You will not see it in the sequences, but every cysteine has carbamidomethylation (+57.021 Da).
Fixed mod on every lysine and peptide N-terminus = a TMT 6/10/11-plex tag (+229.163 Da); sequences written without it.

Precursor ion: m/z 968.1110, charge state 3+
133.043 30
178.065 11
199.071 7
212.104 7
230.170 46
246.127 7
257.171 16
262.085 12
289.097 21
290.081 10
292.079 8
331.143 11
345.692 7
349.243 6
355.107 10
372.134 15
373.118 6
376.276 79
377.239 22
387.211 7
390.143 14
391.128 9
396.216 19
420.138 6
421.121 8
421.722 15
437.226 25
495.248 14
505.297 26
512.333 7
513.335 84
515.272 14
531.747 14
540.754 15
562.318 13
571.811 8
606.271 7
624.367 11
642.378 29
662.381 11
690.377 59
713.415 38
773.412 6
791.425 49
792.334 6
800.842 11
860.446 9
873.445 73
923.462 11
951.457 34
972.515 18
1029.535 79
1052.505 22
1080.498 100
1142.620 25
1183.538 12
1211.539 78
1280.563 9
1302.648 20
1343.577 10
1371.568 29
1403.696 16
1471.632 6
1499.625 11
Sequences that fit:
* FQGQTCEMCQTCLGVCAEHK, probability 0.99
Chemical formula: C113[13C]8H194N32[15N]2O38S5
Mass error: +0.2 ppm
Cleavages seen: 19 of 19
From protein: Integrin beta-1 (ITGB1, P05556)
Residues: 625-644
Observed mass: 2901.311 Da
Stretches of unproven order: none
Peak assignments: b7 (1080.498) | y2 (513.335) | y1 (376.276) | y7 (1029.535) | b8 (1211.539) | y5 (873.445) | b4 (690.377) | b5 (791.425) | tag ion (230.170) | y4 (713.415) | b6 (951.457) | imm C(cam) (133.043) | y3 (642.378) | b9 (1371.568) | b2 (505.297) | y8 (1142.620) | y5(2+) (437.226) | a7 (1052.505) | b1 (377.239) | internal CQ (289.097) | y9 (1302.648) | y6 (972.515) | y2(2+) (257.171) | y10 (1403.696) | internal QTC-H2O (372.134) | y7(2+) (515.272) | internal QTC (390.143) | b3 (562.318) | a8 (1183.538) | internal TC (262.085) | a6 (923.462) | internal CLG (331.143) | b10 (1499.625) | a4 (662.381) | y3-H2O (624.367) | a9 (1343.577) | internal CE (290.081) | internal TCE (391.128) | internal MC (292.079) | y8(2+) (571.811) | internal CEM (421.121) | internal MCQ (420.138) | internal TCE-H2O (373.118) | a1 (349.243) | a10 (1471.632) | b5-H2O (773.412)

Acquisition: The sample is from Homo sapiens. Conditions of this sample: material: lung tissue; clinical group: never-smoker lung adenocarcinoma without EGFR or ALK alteration; extract: tryptic peptides, high-pH reversed-phase fraction, global proteome; fraction: 10. The sample was digested using trypsin. Recorded with HCD fragmentation (instrument: Q Exactive).